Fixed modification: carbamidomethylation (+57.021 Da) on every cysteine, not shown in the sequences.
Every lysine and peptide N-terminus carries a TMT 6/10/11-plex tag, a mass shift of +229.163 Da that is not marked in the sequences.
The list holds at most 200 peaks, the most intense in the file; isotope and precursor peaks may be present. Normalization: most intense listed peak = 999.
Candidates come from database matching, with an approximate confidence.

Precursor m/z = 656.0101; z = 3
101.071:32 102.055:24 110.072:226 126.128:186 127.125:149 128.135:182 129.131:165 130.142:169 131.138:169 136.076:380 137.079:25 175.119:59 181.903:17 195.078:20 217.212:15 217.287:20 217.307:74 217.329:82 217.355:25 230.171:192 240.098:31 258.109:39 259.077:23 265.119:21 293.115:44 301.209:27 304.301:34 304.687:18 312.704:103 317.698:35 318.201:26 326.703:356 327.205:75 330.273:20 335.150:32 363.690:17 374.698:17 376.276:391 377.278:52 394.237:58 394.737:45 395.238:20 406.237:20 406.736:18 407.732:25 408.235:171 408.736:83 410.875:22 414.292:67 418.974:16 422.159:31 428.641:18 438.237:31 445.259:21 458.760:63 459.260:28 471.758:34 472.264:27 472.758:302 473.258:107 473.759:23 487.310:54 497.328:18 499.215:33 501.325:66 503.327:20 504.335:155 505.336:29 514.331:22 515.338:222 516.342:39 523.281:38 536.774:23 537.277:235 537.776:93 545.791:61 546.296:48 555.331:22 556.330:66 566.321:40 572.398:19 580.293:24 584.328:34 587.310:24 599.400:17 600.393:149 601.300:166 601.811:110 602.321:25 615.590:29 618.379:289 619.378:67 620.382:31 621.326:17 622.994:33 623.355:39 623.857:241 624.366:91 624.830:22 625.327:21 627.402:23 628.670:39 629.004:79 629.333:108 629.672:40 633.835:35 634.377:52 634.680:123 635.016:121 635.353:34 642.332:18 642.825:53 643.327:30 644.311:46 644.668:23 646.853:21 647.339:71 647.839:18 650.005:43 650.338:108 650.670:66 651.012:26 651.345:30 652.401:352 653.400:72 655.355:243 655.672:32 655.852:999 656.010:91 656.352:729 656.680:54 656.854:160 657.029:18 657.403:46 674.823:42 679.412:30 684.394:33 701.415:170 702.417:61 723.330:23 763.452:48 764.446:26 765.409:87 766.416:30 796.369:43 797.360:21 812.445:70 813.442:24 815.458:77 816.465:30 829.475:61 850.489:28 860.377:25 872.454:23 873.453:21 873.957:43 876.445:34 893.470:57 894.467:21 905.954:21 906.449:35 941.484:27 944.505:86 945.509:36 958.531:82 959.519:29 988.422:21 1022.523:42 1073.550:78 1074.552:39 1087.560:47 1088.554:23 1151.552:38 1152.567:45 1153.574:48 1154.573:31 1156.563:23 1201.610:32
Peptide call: AITHYEEQM(ox)NQK (99%)
Modified residues: oxidation on M9; Elemental formula: C79[13C]8H138N20[15N]2O27S; Calculated monoisotopic mass: 1965.0032 Da; Precursor mass error: +2.7 ppm; Bonds covered: 11 of 11; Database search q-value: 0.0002; Species: Rattus norvegicus; Stretches of unproven order: none
Fragment ions: 101.07 imm Q; 102.06 imm E; 110.07 imm H; 126.13 tag reporter; 127.13 tag reporter; 128.14 tag reporter; 129.13 tag reporter; 130.14 tag reporter; 131.14 tag reporter; 136.08 imm Y; 137.08 imm Y isotope; 230.17 intact tag; 240.10 internal EQ-H2O; 258.11 internal EQ; 265.12 internal YE-CO; 293.12 internal YE; 301.21 b1; 317.70 b4-H2O 2+; 318.20 b4-H2O 2+ isotope; 326.70 b4 2+; 327.21 b4 2+ isotope; 374.70 y4-NH3 2+; 376.28 y1; 377.28 y1 isotope; 408.24 b5 2+; 408.74 b5 2+ isotope; 414.29 b2; 422.16 internal YEE; 472.76 b6 2+; 473.26 b6 2+ isotope; 473.76 b6 2+ 2nd isotope; 487.31 y2-NH3; 497.33 b3-H2O; 504.34 y2; 505.34 y2 isotope; 515.34 b3; 516.34 b3 isotope; 537.28 b7 2+; 537.78 b7 2+ isotope; 601.30 b8 2+; 618.38 y3; 619.38 y3 isotope; 620.38 y3 2nd isotope; 634.38 b4-H2O; 634.68 precursor-CH4SO 3+; 635.02 precursor-CH4SO 3+ isotope; 635.35 precursor-CH4SO 3+ 2nd isotope; 650.01 precursor-H2O 3+; 650.34 precursor-NH3 3+; 650.67 precursor-NH3 3+ isotope; 652.40 b4; 653.40 b4 isotope; 656.01 precursor 3+; 674.82 b9 2+; 701.42 y4-CH4SO; 702.42 y4-CH4SO isotope; 723.33 b10-NH3 2+; 765.41 y4; 766.42 y4 isotope; 815.46 b5; 816.47 b5 isotope; 829.48 y5-CH4SO; 876.45 y5-NH3; 893.47 y5; 894.47 y5 isotope; 944.51 b6; 945.51 b6 isotope; 1022.52 y6; 1073.55 b7; 1074.55 b7 isotope; 1087.56 y7-CH4SO; 1088.55 y7-CH4SO isotope; 1151.55 y7; 1201.61 b8
Another precursor seems to contribute: TVAVYSEQDTGQM(ox)HR (3+, m/z 656.32): 175.12 y1; 501.33 b3; 600.39 b4; 763.45 b5; 850.49 b6; 988.42 y8

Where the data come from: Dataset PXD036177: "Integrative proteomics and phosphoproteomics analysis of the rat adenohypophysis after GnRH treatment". Organism: Rattus norvegicus. Experimental condition: material: adenohypophysis; multiplexed conditions: negative control and GnRH (gonadorelin) treated. For digestion, trypsin was used. Spectra were acquired by HCD fragmentation; the instrument was Q Exactive HF.